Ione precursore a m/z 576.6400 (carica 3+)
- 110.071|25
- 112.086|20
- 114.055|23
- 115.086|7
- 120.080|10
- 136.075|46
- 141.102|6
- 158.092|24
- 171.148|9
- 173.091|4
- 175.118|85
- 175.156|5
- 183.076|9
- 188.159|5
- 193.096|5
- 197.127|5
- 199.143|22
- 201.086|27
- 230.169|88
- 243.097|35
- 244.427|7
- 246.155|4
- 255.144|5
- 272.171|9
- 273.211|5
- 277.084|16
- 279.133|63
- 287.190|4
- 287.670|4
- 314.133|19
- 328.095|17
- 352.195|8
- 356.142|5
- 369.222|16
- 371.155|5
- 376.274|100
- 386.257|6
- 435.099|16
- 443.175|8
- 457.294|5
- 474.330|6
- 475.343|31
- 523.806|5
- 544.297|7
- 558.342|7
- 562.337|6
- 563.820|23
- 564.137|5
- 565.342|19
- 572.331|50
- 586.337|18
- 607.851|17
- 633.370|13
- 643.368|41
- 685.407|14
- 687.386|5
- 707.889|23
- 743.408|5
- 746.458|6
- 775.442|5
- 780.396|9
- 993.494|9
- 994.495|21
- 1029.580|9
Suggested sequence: [Acetyl]-AEAEAAPPVREPVPPR (prob. 0.99)
Molecular formula: C76H122N22O24; Monoisotopic mass: 1726.9002 Da; Precursor error: -1.2 ppm; Share of listed intensity explained: 39%
Labelled peaks: imm. R-NH3 112.086; b1+ 114.055; y1-NH3+ 158.092; y1+ 175.118; b2+ 243.097; y2-NH3+ 255.144; y2+ 272.171; b3+ 314.133; y3-NH3+ 352.195; y3+ 369.222; b4+ 443.175; y9++ 523.806; y10-NH3++ 563.820; y5+ 565.342; y10++ 572.331; y11++ 607.851; y12++ 643.368; y13++ 707.889; y14++ 743.408; y9-NH3+ 1029.580

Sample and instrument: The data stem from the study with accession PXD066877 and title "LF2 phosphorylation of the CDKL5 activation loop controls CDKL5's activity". The analysed material came from Chlamydomonas reinhardtii. Sample details: method: TMT 6-plex, Q Exactive Plus. Digest: trypsin. Ion dissociation was performed by HCD.